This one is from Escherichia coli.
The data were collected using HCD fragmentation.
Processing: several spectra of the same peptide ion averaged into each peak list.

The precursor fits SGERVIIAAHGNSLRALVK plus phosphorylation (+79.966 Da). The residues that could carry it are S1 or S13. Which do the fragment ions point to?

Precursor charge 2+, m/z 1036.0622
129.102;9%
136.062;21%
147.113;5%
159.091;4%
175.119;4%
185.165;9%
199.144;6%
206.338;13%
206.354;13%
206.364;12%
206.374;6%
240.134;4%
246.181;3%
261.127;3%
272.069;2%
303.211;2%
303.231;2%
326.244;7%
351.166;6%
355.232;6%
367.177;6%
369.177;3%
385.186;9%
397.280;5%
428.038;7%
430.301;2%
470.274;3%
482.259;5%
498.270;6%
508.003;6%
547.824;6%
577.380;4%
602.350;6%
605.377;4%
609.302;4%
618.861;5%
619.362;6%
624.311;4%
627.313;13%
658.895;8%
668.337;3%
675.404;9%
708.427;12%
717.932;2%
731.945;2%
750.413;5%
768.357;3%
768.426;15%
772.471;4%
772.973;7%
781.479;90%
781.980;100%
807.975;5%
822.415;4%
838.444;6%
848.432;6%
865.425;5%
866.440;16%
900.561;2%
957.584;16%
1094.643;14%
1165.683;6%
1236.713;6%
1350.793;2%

S[Phospho]GERVIIAAHGNSLRALVK, modified at S1. S1 accounts for y15^2 at 781.479, y9 at 957.584 and y10 at 1094.643, which S13 cannot do.

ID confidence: 0.99
Fragment assignments:
y1-H2O 129.102
y1 147.113
y2 246.181
internal-VII 326.244
internal-VIIA 397.280
y4 430.301
y10^2 547.824
y12^2 618.861
y12^2 isotope 619.362
y13^2 675.404
y14^2 731.945
y15-H2O^2 772.471
y15-NH3^2 772.973
y15^2 781.479
y15^2 isotope 781.980
y8 900.561
y9 957.584
y10 1094.643
y11 1165.683
y12 1236.713